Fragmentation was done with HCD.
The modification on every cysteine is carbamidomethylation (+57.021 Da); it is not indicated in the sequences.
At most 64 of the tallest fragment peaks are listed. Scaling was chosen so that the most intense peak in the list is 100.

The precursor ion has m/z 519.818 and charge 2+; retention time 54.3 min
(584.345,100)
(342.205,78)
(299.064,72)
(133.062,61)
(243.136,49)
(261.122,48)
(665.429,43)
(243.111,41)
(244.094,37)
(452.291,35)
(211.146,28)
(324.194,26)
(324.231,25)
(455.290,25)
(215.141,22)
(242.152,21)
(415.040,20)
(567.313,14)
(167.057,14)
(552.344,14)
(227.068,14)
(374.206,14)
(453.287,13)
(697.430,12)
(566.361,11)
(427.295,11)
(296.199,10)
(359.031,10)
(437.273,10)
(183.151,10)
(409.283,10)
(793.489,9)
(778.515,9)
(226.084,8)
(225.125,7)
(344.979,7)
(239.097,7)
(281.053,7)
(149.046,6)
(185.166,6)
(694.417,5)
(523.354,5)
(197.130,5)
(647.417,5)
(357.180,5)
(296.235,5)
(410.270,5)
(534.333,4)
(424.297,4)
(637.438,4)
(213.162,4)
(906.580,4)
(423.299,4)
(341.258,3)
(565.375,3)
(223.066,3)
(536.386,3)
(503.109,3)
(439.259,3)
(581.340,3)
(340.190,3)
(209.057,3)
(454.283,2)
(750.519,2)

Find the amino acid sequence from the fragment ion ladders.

The precursor has m/z 519.818 and charge 2+, which gives a neutral mass of 1037.621 Da.

y ladder from the C-terminus, baseline water + proton = 19.018:
y1 133.062: +114.044 = N
y2 261.122: +128.060 = Q
y3 374.206: +113.084 = L/I
y5 584.345: +210.139 = possibly L/I + P
y6 697.430: +113.085 = L/I
Interval from the last y ion to the full peptide (MH+): 341.20 = residues left unassigned

b ladder (N-terminus first), start = proton (1.007):
b2 243.136: +242.129 = possibly E + L/I, or K + N
b3 342.205: +99.069 = V
b4 455.290: +113.085 = L/I
b5 552.344: +97.054 = P
b6 665.429: +113.085 = L/I
b7 778.515: +113.086 = L/I
b8 906.580: +128.065 = Q
Spacing between the final b ion and MH+ minus water: 114.04 = N

Putting the steps together: [242.129]VLPLLQN. This is not a full sequence. Mass does not tell L from I, so L stands for either.

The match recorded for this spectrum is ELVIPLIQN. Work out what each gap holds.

242.129 = EL (calculated 242.127)
The whole peptide comes to 1037.612 Da, against 1037.621 measured.

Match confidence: very high, 99%
Peak identities: 133.062 is y1, 183.151 is internal-IP-28, 185.166 is internal-LV-28, 211.146 is internal-IP, 213.162 is internal-LV, 215.141 is a2, 225.125 is b2-18, 242.152 is internal-IQ, 243.111 is y2-18, 243.136 is b2, 244.094 is y2-17, 261.122 is y2, 324.194 is b3-18, 324.231 is internal-IPL, 342.205 is b3, 357.180 is y3-17, 374.206 is y3, 423.299 is internal-LVIP, 427.295 is a4, 452.291 is internal-PLIQ, 455.290 is b4, 534.333 is b5-18, 552.344 is b5, 584.345 is y5, 637.438 is a6, 647.417 is b6-18, 665.429 is b6, 697.430 is y6, 750.519 is a7, 778.515 is b7, 906.580 is b8